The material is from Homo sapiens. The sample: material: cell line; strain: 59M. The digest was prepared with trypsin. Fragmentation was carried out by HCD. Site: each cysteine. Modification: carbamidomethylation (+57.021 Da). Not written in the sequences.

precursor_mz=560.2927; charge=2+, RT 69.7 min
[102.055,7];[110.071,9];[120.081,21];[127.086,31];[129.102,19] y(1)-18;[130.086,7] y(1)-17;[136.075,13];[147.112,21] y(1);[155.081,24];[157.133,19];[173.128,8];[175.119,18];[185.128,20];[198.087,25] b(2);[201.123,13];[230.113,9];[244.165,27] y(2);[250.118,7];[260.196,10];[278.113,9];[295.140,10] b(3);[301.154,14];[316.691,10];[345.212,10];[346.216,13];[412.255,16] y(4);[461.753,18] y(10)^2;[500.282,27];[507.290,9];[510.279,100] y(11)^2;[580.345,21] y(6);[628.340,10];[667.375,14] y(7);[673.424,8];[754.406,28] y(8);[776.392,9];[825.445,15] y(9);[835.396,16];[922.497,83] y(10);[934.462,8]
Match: (carb)-GPPASSPAPAPK [0.99]
Error: -1.0 ppm
Share of listed intensity explained: 53%
Backbone bonds with an ion: 9 of 11
Species: Homo sapiens